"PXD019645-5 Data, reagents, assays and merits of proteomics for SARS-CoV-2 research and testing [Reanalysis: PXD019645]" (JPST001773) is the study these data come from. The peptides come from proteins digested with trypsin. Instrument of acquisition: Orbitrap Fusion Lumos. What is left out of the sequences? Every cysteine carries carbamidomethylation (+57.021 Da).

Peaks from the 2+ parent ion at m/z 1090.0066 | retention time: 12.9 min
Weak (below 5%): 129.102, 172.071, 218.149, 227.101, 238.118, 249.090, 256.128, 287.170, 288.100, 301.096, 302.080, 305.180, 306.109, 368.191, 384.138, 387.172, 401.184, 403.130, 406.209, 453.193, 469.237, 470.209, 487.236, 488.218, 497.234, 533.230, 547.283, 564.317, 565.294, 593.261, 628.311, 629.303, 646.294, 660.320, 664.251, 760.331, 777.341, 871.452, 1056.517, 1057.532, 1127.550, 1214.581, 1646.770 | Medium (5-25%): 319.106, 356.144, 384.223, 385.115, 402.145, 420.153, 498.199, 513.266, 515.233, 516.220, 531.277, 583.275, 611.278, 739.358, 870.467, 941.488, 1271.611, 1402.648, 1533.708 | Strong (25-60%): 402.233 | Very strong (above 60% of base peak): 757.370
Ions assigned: 129.102 y1-H2O, 172.071 b2, 218.149 y2, 227.101 internal PE, 238.118 internal PSA-H2O, 249.090 internal M(+15.99)T, 256.128 internal PSA, 287.170 y3-H2O, 288.100 internal GM(+15.99)T-H2O, 301.096 b3-H2O, 302.080 b3-NH3, 305.180 y3, 306.109 internal GM(+15.99)T, 319.106 b3, 356.144 internal PEE, 384.223 y4-H2O, 402.145 b4-H2O, 402.233 y4, 403.130 b4-NH3, 420.153 b4, 453.193 internal PEEP, 469.237 b5-CH4SO, 513.266 y5-H2O, 515.233 b5-H2O, 516.220 b5-NH3, 531.277 y5, 533.230 b5, 628.311 b6-H2O, 629.303 b6-NH3, 660.320 y6, 739.358 y7-H2O, 757.370 y7, 760.331 b7-NH3, 870.467 y8, 941.488 y9, 1056.517 y10, 1127.550 y11, 1214.581 y12, 1271.611 y13, 1402.648 y14, 1533.708 y15, 1646.770 y16
Rank 1: NGM(+15.99)TLLMMGSADALPEEPSAK
P(correct): 0.99
Other contenders: nothing close
Chemical formula: C90H151N23O33S3
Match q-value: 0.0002
Neutral mass: 2177.999 Da